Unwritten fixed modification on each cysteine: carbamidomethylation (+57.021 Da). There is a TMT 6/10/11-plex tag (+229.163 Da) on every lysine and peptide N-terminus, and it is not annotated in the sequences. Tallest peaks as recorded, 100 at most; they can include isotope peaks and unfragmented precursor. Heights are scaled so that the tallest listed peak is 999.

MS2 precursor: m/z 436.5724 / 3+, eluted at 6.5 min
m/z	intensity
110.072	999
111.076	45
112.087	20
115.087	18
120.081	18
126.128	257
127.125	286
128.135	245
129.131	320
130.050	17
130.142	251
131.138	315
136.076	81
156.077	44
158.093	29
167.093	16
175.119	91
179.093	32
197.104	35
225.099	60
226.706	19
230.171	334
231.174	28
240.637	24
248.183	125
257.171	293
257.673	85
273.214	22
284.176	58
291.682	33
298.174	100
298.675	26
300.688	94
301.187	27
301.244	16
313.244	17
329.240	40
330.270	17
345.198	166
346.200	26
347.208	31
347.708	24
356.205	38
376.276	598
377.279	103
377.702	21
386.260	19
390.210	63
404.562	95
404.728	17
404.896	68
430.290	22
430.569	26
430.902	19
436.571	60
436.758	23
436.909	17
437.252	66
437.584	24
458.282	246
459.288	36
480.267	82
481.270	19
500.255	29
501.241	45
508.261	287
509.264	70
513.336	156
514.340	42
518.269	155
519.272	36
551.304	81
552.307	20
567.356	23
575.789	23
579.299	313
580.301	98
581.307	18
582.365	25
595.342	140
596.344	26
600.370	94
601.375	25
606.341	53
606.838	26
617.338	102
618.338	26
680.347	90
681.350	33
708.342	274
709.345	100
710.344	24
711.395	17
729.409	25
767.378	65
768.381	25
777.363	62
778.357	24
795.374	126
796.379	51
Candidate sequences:
1) DYAESHK | fairly high
Modified residues: only the fixed ones; Error: +2.3 ppm; Cleavages seen: 6 of 6; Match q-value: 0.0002
Explained peaks: 376.276 -> y1 +K; 513.336 -> y2 +H; 257.171 -> y2^2; 600.370 -> y3 +S; 300.688 -> y3^2; 729.409 -> y4 +E; 345.198 -> b1 +D; 508.261 -> b2 +Y; 579.299 -> b3 +A; 708.342 -> b4 +E; 795.374 -> b5 +S; 582.365 -> y3-H2O; 291.682 -> y3-H2O^2; 711.395 -> y4-H2O; 356.205 -> y4-H2O^2; 777.363 -> b5-H2O; 480.267 -> a2; 551.304 -> a3; 680.347 -> a4; 767.378 -> a5; 430.569 -> parent-H2O^3; 436.571 -> parent^3; 197.104 -> int SH-CO; 225.099 -> int SH; 110.072 -> imm. H; 136.076 -> imm. Y; 230.171 -> whole tag; 126.128 -> reporter; 127.125 -> reporter; 128.135 -> reporter; 129.131 -> reporter; 130.142 -> reporter; 131.138 -> reporter; 111.076 -> imm. H+i; 231.174 -> whole tag+i; 257.673 -> y2^2+i; 301.187 -> y3^2+i; 346.200 -> b1+i; 377.279 -> y1+i; 430.902 -> parent-H2O^3+i; 436.909 -> parent^3+i; 481.270 -> a2+i; 509.264 -> b2+i; 514.340 -> y2+i; 552.307 -> a3+i; 580.301 -> b3+i; 581.307 -> b3+2i; 601.375 -> y3+i; 681.350 -> a4+i; 709.345 -> b4+i; 710.344 -> b4+2i; 768.381 -> a5+i; 778.357 -> b5-H2O+i; 796.379 -> b5+i

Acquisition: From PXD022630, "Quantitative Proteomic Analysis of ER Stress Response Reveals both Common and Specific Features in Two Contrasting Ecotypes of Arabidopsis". Biological source: Arabidopsis thaliana. Conditions of this sample: material: whole seedlings. The digestion used trypsin. Recorded with HCD fragmentation (instrument: Q Exactive).